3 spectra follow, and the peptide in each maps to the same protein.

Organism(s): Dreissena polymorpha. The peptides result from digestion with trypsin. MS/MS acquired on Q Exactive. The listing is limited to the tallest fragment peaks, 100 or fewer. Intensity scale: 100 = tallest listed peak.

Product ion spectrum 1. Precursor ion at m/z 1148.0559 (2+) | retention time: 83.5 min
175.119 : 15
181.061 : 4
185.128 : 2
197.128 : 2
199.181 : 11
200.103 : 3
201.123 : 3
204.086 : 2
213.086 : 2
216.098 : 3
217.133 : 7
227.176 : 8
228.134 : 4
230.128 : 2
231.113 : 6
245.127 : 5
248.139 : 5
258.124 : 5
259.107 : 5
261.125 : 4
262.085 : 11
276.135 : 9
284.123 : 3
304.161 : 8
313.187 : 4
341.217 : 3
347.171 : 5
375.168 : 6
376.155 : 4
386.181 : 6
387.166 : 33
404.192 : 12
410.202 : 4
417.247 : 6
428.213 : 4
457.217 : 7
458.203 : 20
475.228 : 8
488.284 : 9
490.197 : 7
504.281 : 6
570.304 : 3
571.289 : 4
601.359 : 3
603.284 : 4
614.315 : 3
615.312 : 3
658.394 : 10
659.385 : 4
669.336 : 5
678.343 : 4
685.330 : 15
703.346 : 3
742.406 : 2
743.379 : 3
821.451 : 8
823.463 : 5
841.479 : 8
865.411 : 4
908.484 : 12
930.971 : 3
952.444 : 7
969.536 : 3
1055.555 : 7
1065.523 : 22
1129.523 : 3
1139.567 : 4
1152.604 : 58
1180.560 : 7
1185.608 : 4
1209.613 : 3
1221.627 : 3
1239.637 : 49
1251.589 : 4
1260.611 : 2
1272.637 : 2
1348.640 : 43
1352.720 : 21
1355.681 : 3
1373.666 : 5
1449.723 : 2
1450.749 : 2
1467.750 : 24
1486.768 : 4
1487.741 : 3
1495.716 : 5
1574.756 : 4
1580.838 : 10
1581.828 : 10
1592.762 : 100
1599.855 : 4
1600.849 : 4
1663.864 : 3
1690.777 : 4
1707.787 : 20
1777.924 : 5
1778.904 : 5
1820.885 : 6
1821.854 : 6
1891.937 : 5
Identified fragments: y1 +R 175.119, y2 +E 304.161, y3 +L 417.247, y4 +S 504.281, y7 +TME 865.411, y8 +S 952.444, y9 +L 1065.523, y10 +D 1180.560, y11 +A 1251.589, y12 +P 1348.640, y13 +F 1495.716, y14 +P 1592.762, y15 +D 1707.787, y16 +L 1820.885, y17 +A 1891.937, b2 +QF 276.135, b3 +Q 404.192, b4 +A 475.228, b6 +LD 703.346, y5-H2O 615.312, y14-H2O 1574.756, y15-NH3 1690.777, b2-H2O 258.124, b2-NH3 259.107, b3-H2O 386.181, b3-NH3 387.166, b4-H2O 457.217, b4-NH3 458.203, b5-H2O 570.304, b5-NH3 571.289, b6-H2O 685.330, a2 248.139, internal AL 185.128, internal QA 200.103, internal LS 201.123, internal DP 213.086, internal PF-CO 217.133, internal PF 245.127, internal PAD 284.123, internal QAL 313.187, internal FQA 347.171, internal QALD 428.213
Best match: QFQALDPFPADLSTMESLER
Reliability: 0.99
Could also be: none in contention
Probable co-eluting peptide: LINTGDKVGASESTLLNM[Oxidation]LDISPFSYGLAIER, charge 3, m/z 1147.60; its peaks: b2 227.176, b3 341.217, y4 488.284, b6 614.315, b7 742.406, y7 821.451, b8 841.479, y8 908.484, b10 969.536, y9 1055.555, y10 1152.604, b12 1185.608, y11 1239.637, b13 1272.637, y12 1352.720, y13 1467.750, b15 1486.768, y14 1580.838, b16 1599.855

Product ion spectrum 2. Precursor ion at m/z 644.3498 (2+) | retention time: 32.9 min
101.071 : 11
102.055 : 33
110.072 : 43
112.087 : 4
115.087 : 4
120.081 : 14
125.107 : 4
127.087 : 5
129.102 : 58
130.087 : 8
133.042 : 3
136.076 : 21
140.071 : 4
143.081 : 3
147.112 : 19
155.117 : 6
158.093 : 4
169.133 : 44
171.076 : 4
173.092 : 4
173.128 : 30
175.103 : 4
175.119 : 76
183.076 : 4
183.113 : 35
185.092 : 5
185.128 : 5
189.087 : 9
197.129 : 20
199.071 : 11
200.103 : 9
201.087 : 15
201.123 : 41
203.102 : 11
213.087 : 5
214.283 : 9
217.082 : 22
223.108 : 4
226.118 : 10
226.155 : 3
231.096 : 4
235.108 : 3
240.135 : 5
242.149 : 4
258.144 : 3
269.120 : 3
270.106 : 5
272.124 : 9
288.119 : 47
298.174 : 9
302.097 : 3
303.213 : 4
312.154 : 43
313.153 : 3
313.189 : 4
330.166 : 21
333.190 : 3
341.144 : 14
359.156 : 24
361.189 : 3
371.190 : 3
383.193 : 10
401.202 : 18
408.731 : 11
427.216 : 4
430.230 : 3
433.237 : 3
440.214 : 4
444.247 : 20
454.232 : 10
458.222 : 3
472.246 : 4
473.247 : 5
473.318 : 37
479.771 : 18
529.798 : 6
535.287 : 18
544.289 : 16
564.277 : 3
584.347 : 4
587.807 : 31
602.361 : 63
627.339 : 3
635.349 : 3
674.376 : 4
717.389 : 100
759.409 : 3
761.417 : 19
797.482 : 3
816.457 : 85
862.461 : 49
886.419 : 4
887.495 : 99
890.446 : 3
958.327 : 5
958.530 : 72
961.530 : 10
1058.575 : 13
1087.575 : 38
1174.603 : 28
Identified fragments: y1 +R 175.119, y2 +K 303.213, y4 +GL 473.318, y5 +E 602.361, y6 +D 717.389, y7 +V 816.457, y7++ 408.731, y8 +A 887.495, y8++ 444.247, y9 +A 958.530, y9++ 479.771, y10 +E 1087.575, y10++ 544.289, y11 +S 1174.603, y11++ 587.807, b2 +LS 201.123, b3 +E 330.166, b4 +A 401.202, y1-NH3 158.093, y5-H2O 584.347, y10-H2O++ 535.287, b2-H2O 183.113, b3-H2O 312.154, b4-H2O 383.193, b5-H2O 454.232, a2 173.128, p-H2O++ 635.349, internal AA-CO 115.087, internal AA 143.081, internal EA-CO 173.092, internal EA-H2O 183.076, internal SE-CO 189.087, internal SE-H2O 199.071, internal EA 201.087, internal SE 217.082, internal AAV 242.149, internal SEA-H2O 270.106, internal EAA 272.124, internal SEA 288.119, internal DEG 302.097, internal SEAA 359.156, internal EAAV 371.190, Imm-E 102.055, Imm-R-NH3 112.087
Best match: LSEAAVDEGLKR
Reliability: 0.99
Could also be: none in contention

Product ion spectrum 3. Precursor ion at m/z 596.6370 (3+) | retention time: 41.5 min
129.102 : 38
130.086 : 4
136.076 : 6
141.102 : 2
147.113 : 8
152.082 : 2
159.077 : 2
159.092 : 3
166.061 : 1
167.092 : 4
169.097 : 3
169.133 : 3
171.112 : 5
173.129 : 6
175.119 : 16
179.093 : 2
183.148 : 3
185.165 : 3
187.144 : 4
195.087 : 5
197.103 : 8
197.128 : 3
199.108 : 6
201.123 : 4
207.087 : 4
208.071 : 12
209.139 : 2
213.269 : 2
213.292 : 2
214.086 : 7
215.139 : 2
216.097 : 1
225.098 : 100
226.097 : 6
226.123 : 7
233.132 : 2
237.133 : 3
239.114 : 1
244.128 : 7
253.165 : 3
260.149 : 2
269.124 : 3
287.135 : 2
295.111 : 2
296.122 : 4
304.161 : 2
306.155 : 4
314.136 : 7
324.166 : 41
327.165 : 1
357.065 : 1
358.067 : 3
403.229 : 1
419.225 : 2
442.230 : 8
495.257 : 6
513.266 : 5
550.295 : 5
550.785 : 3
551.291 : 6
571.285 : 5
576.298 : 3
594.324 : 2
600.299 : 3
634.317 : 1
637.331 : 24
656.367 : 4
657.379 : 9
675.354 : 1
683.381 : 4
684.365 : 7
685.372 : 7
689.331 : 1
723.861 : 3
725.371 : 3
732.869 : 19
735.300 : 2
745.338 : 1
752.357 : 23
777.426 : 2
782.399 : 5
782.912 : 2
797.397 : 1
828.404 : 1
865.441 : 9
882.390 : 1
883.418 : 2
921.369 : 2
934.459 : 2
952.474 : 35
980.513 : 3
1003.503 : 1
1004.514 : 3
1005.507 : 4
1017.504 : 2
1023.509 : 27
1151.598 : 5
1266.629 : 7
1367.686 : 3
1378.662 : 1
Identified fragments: y1 +R 175.119, y2 +E 304.161, y3 +V 403.229, y4 +F 550.295, y5 +S 637.331, y6 +D 752.357, y7 +I 865.441, y8 +S 952.474, y9 +A 1023.509, y10 +K 1151.598, y11 +D 1266.629, y12 +T 1367.686, y13++ +P 732.869, y14++ +V 782.399, b2 +SH 225.098, b3 +V 324.166, y2-NH3 287.135, y8-H2O 934.459, y9-H2O 1005.507, y13-H2O++ 723.861, b2-H2O 207.087, b3-H2O 306.155, a2 197.103, internal AS 159.077, internal VP-CO 169.133, internal PT-CO 171.112, internal SI-CO 173.129, internal VP 197.128, internal PT 199.108, internal SI 201.123, internal HV-CO 209.139, internal HV 237.133, internal DK 244.128, internal PTD-H2O 296.122, internal PTD 314.136, internal PTDK 442.230, internal PTDKA 513.266, internal PTDKAS 600.299
Best match: SHVPTDKASIDSFVER
Reliability: 0.99
Could also be: none in contention

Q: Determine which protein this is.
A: Uncharacterized protein (DPMN_084086, A0A9D4BI99).

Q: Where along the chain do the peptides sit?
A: QFQALDPFPADLSTMESLER (132-151), SHVPTDKASIDSFVER (155-170), LSEAAVDEGLKR (197-208).

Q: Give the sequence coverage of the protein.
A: The sequence coverage is 48 of 233 residues, equal to 21%.